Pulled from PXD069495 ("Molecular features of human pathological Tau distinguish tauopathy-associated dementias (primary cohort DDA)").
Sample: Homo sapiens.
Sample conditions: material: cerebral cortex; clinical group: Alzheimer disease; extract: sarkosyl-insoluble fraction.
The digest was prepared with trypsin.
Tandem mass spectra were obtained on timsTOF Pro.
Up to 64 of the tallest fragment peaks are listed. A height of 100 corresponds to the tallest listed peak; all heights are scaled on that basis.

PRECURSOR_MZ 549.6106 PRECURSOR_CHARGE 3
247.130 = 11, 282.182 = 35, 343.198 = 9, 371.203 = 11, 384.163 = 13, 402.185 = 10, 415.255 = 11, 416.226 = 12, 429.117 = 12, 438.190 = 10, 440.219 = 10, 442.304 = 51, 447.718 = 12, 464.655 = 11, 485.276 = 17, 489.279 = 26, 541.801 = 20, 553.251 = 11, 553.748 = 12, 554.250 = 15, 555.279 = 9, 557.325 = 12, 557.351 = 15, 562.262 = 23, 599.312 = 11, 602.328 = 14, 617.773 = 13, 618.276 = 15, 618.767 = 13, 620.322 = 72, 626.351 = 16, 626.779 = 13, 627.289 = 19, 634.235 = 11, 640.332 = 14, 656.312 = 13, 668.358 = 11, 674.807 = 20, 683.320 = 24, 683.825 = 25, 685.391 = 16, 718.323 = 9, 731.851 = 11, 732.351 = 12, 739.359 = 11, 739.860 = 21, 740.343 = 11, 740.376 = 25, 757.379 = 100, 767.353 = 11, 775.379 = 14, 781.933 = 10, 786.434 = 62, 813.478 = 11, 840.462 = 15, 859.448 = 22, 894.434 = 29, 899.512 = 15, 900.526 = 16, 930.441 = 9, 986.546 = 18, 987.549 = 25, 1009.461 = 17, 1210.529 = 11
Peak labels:
282.182 b3
447.718 y7²⁺
489.279 y4
553.251 y9-H2O²⁺
553.748 y9-NH3²⁺
554.250 y9-NH3²⁺ isotope
562.262 y9²⁺
617.773 y10-H2O²⁺
618.276 y10-NH3²⁺
620.322 y5
626.779 y10²⁺
674.807 y11-NH3²⁺
683.320 y11²⁺
683.825 y11²⁺ isotope
739.359 y6-H2O
739.860 y12²⁺
740.343 y6-NH3
757.379 y6
775.379 y13²⁺
894.434 y7
1009.461 y8
ID: PALIENDHHMNSIR, probability 0.99
Modifications: none; Molecular formula: C69H111N23O22S; Monoisotopic mass: 1645.7995 Da; Explained intensity: 44%; Cleavages seen: 10 of 13; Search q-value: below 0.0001; Source protein: Glycogen debranching enzyme (AGL, P35573); Measured neutral mass: 1645.810 Da; Termini: one end was not made by the enzyme; Stretches of unproven order: N11-R14